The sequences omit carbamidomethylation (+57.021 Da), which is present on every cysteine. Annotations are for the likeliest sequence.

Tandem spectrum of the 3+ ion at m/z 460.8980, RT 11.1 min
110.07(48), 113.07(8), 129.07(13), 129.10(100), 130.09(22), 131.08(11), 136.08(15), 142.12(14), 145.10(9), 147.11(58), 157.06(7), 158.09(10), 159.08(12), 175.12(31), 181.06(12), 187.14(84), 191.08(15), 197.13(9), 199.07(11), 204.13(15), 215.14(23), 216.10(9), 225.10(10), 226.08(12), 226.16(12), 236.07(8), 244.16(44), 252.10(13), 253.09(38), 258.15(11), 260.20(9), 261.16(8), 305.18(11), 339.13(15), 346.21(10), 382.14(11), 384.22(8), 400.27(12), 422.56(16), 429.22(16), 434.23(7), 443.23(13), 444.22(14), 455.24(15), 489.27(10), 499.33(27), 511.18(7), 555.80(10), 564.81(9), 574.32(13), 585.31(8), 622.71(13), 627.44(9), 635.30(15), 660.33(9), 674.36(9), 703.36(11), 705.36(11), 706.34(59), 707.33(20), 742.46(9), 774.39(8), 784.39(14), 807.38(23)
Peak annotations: 110.07 = Imm-H, 129.10 = y(1)-H2O, 130.09 = y(1)-NH3, 147.11 = y(1), 225.10 = a(2), 226.16 = y(2)-H2O, 244.16 = y(2), 253.09 = b(2), 382.14 = b(3), 400.27 = y(3), 422.56 = y(10)+++, 499.33 = y(4), 511.18 = b(4), 555.80 = y(9)-H2O++, 564.81 = y(9)++, 627.44 = y(5), 742.46 = y(6)
Shortlist:
1. DHEEQDKVRPK (prob. 0.99)
Modified residues: none; Chemical formula: C57H93N19O21; Monoisotopic mass: 1379.6793 Da; Protein match: Mediator of RNA polymerase II transcription subunit 6 (MED6, O75586)

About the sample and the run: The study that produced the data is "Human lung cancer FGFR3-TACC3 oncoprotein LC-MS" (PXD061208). Organism: Homo sapiens. Sample details: strain: A549; material: cell lysate immunoprecipitate; extract: anti-FLAG immunoprecipitation. The protein sample was treated with trypsin for digestion. Note that the data were acquired on Orbitrap Exploris 480 with HCD fragmentation.